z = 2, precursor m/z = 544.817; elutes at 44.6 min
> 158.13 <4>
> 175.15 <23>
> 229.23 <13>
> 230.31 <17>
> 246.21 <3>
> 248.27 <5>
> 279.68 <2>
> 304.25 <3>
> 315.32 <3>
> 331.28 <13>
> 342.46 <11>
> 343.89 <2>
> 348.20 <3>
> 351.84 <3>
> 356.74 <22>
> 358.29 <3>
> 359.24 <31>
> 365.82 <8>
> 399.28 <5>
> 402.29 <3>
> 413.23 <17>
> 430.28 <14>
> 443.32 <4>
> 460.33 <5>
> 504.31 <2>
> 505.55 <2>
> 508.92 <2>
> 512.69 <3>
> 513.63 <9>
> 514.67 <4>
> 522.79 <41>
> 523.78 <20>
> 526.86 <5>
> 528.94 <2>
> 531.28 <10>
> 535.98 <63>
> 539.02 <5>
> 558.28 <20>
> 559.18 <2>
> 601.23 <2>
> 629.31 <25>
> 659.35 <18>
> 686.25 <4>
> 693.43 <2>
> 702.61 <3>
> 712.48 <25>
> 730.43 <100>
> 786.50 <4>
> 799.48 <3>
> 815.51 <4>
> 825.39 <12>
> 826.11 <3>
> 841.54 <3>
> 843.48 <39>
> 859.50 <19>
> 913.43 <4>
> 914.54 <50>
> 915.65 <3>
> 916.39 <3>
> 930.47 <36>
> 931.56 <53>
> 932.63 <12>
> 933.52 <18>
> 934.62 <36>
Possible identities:
- [+229.1629]-EAQATLAR: confident
Elemental formula: C43[13C]4H82N13[15N]O15
Intensity explained: 59%
Cleavages seen: 6 of 7
Neutral mass: 1087.619 Da
Fragment matches: 175.15 y1+ +R, 246.21 y2+ +A, 460.33 y4+ +TL, 531.28 y5+ +A, 659.35 y6+ +Q, 730.43 y7+ +A, 430.28 b2+ +[+229.1629]-EA, 558.28 b3+ +Q, 629.31 b4+ +A, 843.48 b6+ +TL, 914.54 b7+ +A, 158.13 y1-NH3+, 229.23 y2-NH3+, 443.32 y4-NH3+, 356.74 y7-H2O++, 413.23 b2-NH3+, 825.39 b6-H2O+, 331.28 a1+, 402.29 a2+, 815.51 a6+, 359.24 y3+ or b1+, 712.48 b5-H2O+ or y7-H2O+, 535.98 parent-H2O++, 559.18 b3+ iso1, 915.65 b7+ iso1

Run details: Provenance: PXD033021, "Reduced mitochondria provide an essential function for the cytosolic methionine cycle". The sample originates from Paratrimastix pyriformis. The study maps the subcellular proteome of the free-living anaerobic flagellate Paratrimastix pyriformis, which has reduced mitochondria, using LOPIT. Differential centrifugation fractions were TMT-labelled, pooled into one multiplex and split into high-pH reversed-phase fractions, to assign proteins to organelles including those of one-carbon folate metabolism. Conditions of this sample: material: cells; tmt channels: differential centrifugation subcellular fractions (LOPIT). The protein sample was treated with trypsin for digestion. Spectra were acquired by CID fragmentation; the instrument was Orbitrap Fusion. Low-resolution MS/MS; allow 0.5 m/z on fragment masses.